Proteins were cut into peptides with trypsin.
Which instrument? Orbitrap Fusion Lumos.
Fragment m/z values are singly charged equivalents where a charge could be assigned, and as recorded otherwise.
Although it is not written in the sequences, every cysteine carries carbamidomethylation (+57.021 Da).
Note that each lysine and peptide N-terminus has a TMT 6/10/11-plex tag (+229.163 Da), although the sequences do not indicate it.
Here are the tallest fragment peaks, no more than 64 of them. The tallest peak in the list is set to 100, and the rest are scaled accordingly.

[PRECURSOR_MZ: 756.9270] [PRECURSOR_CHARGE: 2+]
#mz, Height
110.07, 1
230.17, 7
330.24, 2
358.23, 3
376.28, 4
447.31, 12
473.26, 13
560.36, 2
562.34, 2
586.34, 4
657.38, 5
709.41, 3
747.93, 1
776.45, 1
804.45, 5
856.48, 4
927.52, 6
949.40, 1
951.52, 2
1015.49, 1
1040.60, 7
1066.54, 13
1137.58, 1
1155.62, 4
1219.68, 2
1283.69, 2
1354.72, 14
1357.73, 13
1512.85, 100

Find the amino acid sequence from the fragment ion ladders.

Precursor neutral mass is 1511.839 Da (m/z 756.9270, charge state 2+).

Start at 19.018 (water plus a proton) and follow the y series from the C-terminus:
y1 376.28: +357.26 = K(+229.16)
y2 447.31: +71.03 = A
y3 562.34: +115.03 = D
y4 709.41: +147.07 = F
y5 856.48: +147.07 = F
y6 927.52: +71.04 = A
y7 1040.60: +113.08 = L/I
y8 1155.62: +115.02 = D
Final y -> MH+: 357.23 = Q with the terminal +229.16

We read the b series from the N-terminus, starting from a proton (1.007):
b1 358.23: +357.22 = Q with the terminal +229.16
b2 473.26: +115.03 = D
b3 586.34: +113.08 = L/I
b4 657.38: +71.04 = A
b5 804.45: +147.07 = F
b6 951.52: +147.07 = F
b7 1066.54: +115.02 = D
b8 1137.58: +71.04 = A
Taking water and the last b ion from MH+ leaves 357.26 = K(+229.16)

Calculated mass 1511.839 Da; matched peptide QDIAFFDAK. The masses do not tell L from I, so that choice is not read from the ladders.

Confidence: secure
Annotated peaks:
1512.85  precursor
1066.54  b7
473.26  b2
447.31  y2
1040.60  y7
230.17  whole tag
927.52  y6
657.38  b4
804.45  b5
586.34  b3
376.28  y1
856.48  y5
1155.62  y8
709.41  y4
358.23  b1
951.52  b6
562.34  y3
330.24  a1
1137.58  b8
747.93  precursor-H2O 2+
776.45  a5